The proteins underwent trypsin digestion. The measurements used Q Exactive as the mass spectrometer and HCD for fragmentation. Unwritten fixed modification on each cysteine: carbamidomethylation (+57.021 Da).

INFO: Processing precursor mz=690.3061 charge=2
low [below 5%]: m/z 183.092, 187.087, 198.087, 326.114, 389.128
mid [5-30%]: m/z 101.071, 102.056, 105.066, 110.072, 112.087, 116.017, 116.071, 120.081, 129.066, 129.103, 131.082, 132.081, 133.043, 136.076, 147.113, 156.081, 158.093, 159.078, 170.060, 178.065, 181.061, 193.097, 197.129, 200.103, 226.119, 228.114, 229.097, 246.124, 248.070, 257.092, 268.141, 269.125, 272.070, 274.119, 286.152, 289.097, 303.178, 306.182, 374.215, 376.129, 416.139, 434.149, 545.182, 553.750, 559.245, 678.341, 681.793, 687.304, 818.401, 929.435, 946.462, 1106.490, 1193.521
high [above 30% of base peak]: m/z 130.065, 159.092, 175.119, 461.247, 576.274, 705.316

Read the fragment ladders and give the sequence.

The precursor m/z of 690.3061 at charge 2+ translates to a neutral mass of 1378.598 Da.

The y ladder begins at 19.018 (water plus a proton) and is read from the C-terminus:
y1 175.119: +156.101 = R
y2 303.178: +128.059 = Q
y3 374.215: +71.037 = A
y4 461.247: +87.032 = S
y5 576.274: +115.027 = perhaps D
y6 705.316: +129.042 = E
y7 818.401: +113.085 = L/I
y8 946.462: +128.061 = Q
y9 1106.490: +160.028 = C(+57.02)
y10 1193.521: +87.031 = S
Step from the final y ion to the whole peptide (MH+): 186.08 = W

Here is the b series, read from the N-terminus and starting from a proton (1.007):
b2 274.119: +273.112 = a gap, perhaps C(+57.02) + L/I, or S + W
b3 434.149: +160.030 = C(+57.02)

So far the sequence reads WSCQLE(115.027 Da)SAQR, with masses in place of the unread parts. Mass does not tell L from I, so L stands for either.

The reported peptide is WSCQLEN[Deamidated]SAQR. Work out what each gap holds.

The gap of 115.027 is N[Deamidated], calculated 115.027.
Total: 1378.594 Da calculated, 1378.598 Da from the precursor.

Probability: 99%
Fragment matches: 461.247 [y4] | 159.092 [imm. W] | 576.274 [y5] | 175.119 [y1] | 705.316 [y6] | 133.043 [imm. C(cam)] | 818.401 [y7] | 289.097 [internal CQ] | 101.071 [imm. Q] | 946.462 [y8] | 416.139 [b3-H2O] | 553.750 [y9^2] | 286.152 [y2-NH3] | 681.793 [precursor-NH3^2] | 374.215 [y3] | 1106.490 [y9] | 274.119 [b2] | 1193.521 [y10] | 158.093 [y1-NH3] | 303.178 [y2] | 248.070 [internal SC] | 559.245 [y5-NH3] | 434.149 [b3] | 929.435 [y8-NH3] | 376.129 [internal SCQ] | 246.124 [a2] | 687.304 [y6-H2O] | 102.056 [imm. E] | 200.103 [internal AQ] | 112.087 [imm. R-NH3] | 545.182 [b4-NH3] | 131.082 [internal SA-CO] | 159.078 [internal SA]